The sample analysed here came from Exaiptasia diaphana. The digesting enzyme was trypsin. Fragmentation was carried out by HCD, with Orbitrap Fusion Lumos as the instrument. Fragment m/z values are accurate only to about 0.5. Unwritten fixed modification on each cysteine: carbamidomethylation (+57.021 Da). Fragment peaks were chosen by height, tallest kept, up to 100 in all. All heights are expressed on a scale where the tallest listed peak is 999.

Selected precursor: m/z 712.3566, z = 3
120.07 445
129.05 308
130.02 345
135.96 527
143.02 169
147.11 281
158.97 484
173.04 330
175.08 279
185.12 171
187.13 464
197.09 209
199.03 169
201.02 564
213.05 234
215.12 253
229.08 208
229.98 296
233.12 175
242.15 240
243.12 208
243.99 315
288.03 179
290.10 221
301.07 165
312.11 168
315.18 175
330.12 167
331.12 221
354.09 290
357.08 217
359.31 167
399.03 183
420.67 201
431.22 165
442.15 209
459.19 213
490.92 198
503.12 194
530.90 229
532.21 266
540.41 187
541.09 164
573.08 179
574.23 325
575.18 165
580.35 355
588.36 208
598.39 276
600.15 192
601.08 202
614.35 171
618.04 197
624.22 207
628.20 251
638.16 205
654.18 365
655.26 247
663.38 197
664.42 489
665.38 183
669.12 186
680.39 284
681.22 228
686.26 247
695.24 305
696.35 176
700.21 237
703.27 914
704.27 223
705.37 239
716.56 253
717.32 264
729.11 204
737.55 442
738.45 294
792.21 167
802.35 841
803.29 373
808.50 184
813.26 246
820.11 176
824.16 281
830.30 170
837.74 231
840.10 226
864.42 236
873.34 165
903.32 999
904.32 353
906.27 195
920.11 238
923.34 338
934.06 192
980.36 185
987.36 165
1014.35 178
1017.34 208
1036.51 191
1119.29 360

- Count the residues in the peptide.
  It contains 19 residues.

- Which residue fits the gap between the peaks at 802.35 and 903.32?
  For a gap of 100.97, the match is threonine (T), with residue mass 101.05.

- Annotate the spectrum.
  147.11 [y_1 +K], 331.12 [y_3 +IA], 459.19 [y_4 +Q], 574.23 [y_5 +D], 703.27 [y_6 +E], 802.35 [y_7 +V], 903.32 [y_8 +T], 288.03 [b_2 +WT], 830.30 [b_7], 1119.29 [b_10 +SSD], 129.05 [y_1-H2O], 130.02 [y_1-NH3], 442.15 [y_4-NH3], 686.26 [y_6-NH3], 600.15 [b_5-H2O], 700.21 [b_6-NH3], 813.26 [b_7-NH3], 717.32 [b_6 or b_13^2+], 158.97 [immonium W], 575.18 [y_5 isotope], 704.27 [y_6 isotope], 803.29 [y_7 isotope], 904.32 [y_8 isotope]

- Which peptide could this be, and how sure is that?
  WTTDNVLSSDITVEDQIAK, 0.99

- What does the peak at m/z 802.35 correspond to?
  Ion: y_7. m/z: 802.35. Corresponds to the last 7 residues (VEDQIAK), charge 1+.

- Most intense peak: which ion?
  m/z: 903.32 | Ion: y_8 | Description: the last 8 residues (TVEDQIAK), charge 1+

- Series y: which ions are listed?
  y1, y3, y4, y5, y6, y7 and y8.